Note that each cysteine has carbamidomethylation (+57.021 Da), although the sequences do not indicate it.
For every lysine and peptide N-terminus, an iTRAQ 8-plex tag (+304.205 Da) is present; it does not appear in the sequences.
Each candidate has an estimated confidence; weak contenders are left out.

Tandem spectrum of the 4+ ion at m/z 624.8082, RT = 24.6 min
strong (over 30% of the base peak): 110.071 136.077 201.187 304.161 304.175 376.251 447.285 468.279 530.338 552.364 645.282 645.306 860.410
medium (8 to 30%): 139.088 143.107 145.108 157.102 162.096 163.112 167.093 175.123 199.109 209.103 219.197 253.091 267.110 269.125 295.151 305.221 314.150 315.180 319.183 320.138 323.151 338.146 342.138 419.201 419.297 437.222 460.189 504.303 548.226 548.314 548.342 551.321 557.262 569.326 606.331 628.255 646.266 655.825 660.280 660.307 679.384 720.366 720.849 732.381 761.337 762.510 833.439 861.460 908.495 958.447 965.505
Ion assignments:
- 304.161: y2 +ER
- 548.226: y4 +ED
- 645.282: y5 +P
- 323.151: y5++
- 958.447: y8 +VVD
- 376.251: b1 +A
- 447.285: b2 +A
- 548.342: b3 +T
- 679.384: b4 +M
- 908.495: b7 +TGA
- 965.505: b8 +G
- 655.825: b11++ +HHA
- 720.366: b12++ +E
- 628.255: y5-NH3
- 419.297: a2
- 320.138: HAE-H2O internal
- 338.146: HAE internal
- 110.071: Imm-H
Peptide candidates:
* AATMTGAGHHAEVVVDPEDER (0.99)
Modifications: only the fixed ones; Elemental formula: C97[13C]7H166N31[15N]O37S; Calculated monoisotopic mass: 2495.2018 Da; Explained intensity: 38%; Cleavages seen: 12 of 20; Protein match: Bystin like (BYSL, A0ABI7ZJB1); Protein positions: 110-130; Species: Felis catus; Neutral mass: 2495.204 Da; Residues whose order the peaks leave open: T5-A7, H9-A11, V14-D16, E18-D19, E20-R21

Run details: Organism(s): Felis catus. The sample: time: 7 days post-infection. The protease used was trypsin. MS used: TripleTOF 5600.